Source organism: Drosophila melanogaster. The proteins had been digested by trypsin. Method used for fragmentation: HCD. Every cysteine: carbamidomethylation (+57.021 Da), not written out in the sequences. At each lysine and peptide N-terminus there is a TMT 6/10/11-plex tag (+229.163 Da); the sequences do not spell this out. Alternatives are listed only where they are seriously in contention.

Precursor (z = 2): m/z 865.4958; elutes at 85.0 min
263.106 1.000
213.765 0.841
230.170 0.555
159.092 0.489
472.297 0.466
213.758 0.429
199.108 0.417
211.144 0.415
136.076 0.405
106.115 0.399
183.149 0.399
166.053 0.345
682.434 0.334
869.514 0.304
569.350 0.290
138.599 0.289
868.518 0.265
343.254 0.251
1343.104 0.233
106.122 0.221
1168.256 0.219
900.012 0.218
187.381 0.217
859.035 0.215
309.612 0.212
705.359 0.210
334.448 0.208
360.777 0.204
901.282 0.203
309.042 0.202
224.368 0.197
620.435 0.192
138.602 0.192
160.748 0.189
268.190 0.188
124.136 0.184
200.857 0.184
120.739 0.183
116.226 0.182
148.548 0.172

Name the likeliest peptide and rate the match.
IEPLWYLPIIPM[+15.9949] [95%]

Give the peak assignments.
[(136.076, "imm(Y)"), (159.092, "imm(W)"), (166.053, "y1"), (199.108, "y2-CH4SO"), (230.170, "whole tag"), (263.106, "y2"), (343.254, "b1"), (472.297, "b2"), (569.350, "b3"), (682.434, "b4"), (868.518, "b5")]

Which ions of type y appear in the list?
y1 and y2.